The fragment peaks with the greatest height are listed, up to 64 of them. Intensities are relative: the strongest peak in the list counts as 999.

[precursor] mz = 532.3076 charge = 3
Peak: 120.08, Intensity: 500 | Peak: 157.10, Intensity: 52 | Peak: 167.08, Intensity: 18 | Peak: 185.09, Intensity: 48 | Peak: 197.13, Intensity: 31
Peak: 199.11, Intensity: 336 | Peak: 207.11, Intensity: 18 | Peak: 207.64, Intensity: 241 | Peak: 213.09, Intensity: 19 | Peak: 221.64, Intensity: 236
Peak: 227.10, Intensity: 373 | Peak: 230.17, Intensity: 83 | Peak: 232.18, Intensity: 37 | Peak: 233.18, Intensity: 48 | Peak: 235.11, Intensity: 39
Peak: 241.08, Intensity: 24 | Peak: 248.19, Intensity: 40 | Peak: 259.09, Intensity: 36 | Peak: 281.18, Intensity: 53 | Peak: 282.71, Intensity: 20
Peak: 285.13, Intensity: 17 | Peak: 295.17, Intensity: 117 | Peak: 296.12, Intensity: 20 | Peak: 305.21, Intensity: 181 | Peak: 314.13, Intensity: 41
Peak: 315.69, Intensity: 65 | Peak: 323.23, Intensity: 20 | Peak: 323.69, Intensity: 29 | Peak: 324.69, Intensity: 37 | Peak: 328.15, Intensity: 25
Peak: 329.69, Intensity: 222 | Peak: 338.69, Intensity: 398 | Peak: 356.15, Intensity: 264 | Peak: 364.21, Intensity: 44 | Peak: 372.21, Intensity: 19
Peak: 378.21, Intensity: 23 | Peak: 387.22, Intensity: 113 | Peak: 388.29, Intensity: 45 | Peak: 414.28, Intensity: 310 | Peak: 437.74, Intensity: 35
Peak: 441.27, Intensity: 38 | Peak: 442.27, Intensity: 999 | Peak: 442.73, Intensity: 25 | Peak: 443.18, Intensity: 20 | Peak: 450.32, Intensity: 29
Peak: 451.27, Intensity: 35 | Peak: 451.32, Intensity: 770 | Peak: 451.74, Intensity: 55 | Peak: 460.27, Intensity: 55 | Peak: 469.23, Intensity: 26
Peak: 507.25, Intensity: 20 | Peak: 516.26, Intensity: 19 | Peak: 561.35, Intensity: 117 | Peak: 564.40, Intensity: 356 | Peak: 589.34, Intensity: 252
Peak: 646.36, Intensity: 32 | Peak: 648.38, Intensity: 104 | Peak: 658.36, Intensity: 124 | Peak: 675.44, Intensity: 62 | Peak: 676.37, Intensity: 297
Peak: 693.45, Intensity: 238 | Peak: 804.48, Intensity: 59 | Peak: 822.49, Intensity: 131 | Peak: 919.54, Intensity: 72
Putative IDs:
#1 (tmtpro)-HFSPEELK(tmtpro): very high
Mods: a TMTpro tag on the N-terminus and a TMTpro tag on K8 | Chemical formula: C61[13C]14H117N13[15N]4O20 | Explained intensity: 88% | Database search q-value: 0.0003 | Source protein: Alpha-crystallin B chain (Cryab, P23928) | Location: 83-90 | Species: Rattus norvegicus | Neutral mass: 1593.901 Da | Stretches of unproven order: none
What each peak is:
120.08 immonium F
157.10 internal-SP-CO
167.08 internal-SP-H2O
185.09 internal-SP
199.11 internal-PE-CO
207.11 internal-FS-CO
221.64 b1++
227.10 internal-PE
235.11 internal-FS
241.08 internal-EE-H2O
259.09 internal-EE
282.71 y2++
295.17 b2++
296.12 internal-SPE-H2O
305.21 whole tag
314.13 internal-SPE
329.69 b3-H2O++
338.69 b3++
356.15 internal-PEE
378.21 b4-H2O++
387.22 b4++
414.28 a1
442.27 b1
442.73 b5-H2O++
443.18 internal-SPEE
451.27 y5-H2O++
451.32 y1
451.74 b5++
460.27 y5++
469.23 internal-PEEL
507.25 b6-H2O++
516.26 b6++
561.35 a2
564.40 y2
589.34 b2
648.38 a3
658.36 b3-H2O
675.44 y3-H2O
676.37 b3
693.45 y3
804.48 y4-H2O
822.49 y4
919.54 y5

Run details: Species: Rattus norvegicus. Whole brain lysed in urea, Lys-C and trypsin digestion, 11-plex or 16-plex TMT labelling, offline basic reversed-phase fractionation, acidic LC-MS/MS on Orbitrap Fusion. Sample details: material: whole brain. The digest was prepared with trypsin. The peptide ions were fragmented by HCD; the mass spectrometer was Orbitrap Fusion.